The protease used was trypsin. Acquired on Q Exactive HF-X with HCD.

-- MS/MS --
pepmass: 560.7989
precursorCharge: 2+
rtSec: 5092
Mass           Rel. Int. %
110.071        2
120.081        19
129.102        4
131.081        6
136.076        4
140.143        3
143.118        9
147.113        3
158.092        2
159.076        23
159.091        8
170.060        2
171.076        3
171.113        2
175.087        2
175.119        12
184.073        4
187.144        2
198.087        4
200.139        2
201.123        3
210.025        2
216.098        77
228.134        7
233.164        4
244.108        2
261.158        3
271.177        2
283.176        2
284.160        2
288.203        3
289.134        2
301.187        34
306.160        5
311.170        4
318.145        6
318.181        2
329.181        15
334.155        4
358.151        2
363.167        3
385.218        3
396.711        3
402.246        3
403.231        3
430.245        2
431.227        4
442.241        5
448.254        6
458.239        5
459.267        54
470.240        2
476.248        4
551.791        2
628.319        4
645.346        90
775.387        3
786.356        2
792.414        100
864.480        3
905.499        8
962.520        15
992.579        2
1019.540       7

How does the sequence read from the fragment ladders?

The precursor at m/z 560.7989 with charge 2+ has a neutral mass of 1119.583 Da.

In the y series, reading runs from the C-terminus and begins at water plus a proton (19.018):
y1 175.119: +156.101 = R
y2 288.203: +113.084 = L/I
y3 402.246: +114.043 = N
y4 459.267: +57.021 = G
y5 645.346: +186.079 = W
y6 792.414: +147.068 = F
y7 905.499: +113.085 = L/I
y8 962.520: +57.021 = G
y9 1019.540: +57.020 = G
Last y -> MH+ (whole peptide): 101.05 = T

Beginning at a proton (1.007), read the b ions from the N-terminus:
b2 159.076: +158.069 = possibly A + S, or G + T
b3 216.098: +57.022 = G
b4 329.181: +113.083 = L/I
b5 476.248: +147.067 = F

The matching peptide is TGGLFWGNLR; 1119.583 Da is its calculated mass. Note that the steps do not separate L from I.

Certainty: firm
Matched peaks:
m/z 120.081: imm. F
m/z 131.081: a2
m/z 143.118: int. GL-CO
m/z 158.092: y1-NH3
m/z 159.076: b2
m/z 159.091: imm. W
m/z 171.113: int. GL
m/z 175.119: y1
m/z 198.087: b3-H2O
m/z 200.139: int. NL-CO
m/z 216.098: b3
m/z 228.134: int. NL
m/z 233.164: int. LF-CO
m/z 244.108: int. WG
m/z 261.158: int. LF
m/z 271.177: y2-NH3
m/z 288.203: y2
m/z 301.187: a4
m/z 306.160: int. FW-CO
m/z 311.170: b4-H2O
m/z 318.181: int. GLF
m/z 329.181: b4
m/z 334.155: int. FW
m/z 358.151: int. WGN
m/z 385.218: y3-NH3
m/z 396.711: y6^2
m/z 402.246: y3
m/z 442.241: y4-NH3
m/z 448.254: a5
m/z 458.239: b5-H2O
m/z 459.267: y4
m/z 476.248: b5
m/z 551.791: precursor-H2O^2
m/z 628.319: y5-NH3
m/z 645.346: y5
m/z 775.387: y6-NH3
m/z 792.414: y6
m/z 905.499: y7
m/z 962.520: y8
m/z 1019.540: y9